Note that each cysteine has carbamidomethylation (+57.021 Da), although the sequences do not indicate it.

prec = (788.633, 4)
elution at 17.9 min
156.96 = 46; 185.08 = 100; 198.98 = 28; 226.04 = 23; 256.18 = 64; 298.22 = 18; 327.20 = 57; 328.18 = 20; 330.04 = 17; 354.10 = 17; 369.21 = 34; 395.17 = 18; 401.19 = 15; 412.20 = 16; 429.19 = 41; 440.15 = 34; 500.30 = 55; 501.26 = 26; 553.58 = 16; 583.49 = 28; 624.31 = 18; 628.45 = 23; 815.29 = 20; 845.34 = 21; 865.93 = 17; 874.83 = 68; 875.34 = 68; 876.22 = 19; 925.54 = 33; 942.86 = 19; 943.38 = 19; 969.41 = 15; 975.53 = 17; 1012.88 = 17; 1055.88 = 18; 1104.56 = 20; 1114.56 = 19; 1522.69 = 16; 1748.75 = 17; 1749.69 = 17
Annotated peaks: b2 at 185.08 | y14^2 at 874.83 | b3 at 256.18 | y4 at 500.30 | a2 at 156.96 | b5 at 440.15 | b4 at 369.21 | y15^2 at 925.54 | y5 at 628.45 | y9 at 1104.56 | b17^2 at 815.29 | y18^2 at 1055.88 | b7 at 624.31 | y17^2 at 1012.88 | y8 at 975.53 | y14 at 1748.75 | y14-18^2 at 865.93 | y14 M+1 at 1749.69 | y12 at 1522.69 | y16^2 at 969.41
What it could be:
#1 LAALALASSENSSSTPEECEEMSEKPKKK	99%
Modified residues: only the fixed ones
Monoisotopic mass: 3150.5061 Da
Intensity explained: 56%
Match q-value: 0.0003
Taxon: Homo sapiens

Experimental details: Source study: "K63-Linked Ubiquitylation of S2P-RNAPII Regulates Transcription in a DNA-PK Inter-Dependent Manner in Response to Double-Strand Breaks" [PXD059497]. Organism of origin: Homo sapiens. Experimental condition: strain: U2OS; material: cell lysate immunoprecipitate; treatment: neocarzinostatin; time: 2 h; antibody: control IgG; extract: immunoprecipitation, on-bead digestion. Protease used: trypsin. The measurements used Orbitrap Fusion Lumos as the mass spectrometer and HCD for fragmentation. Expect fragment mass errors of up to 0.5 m/z.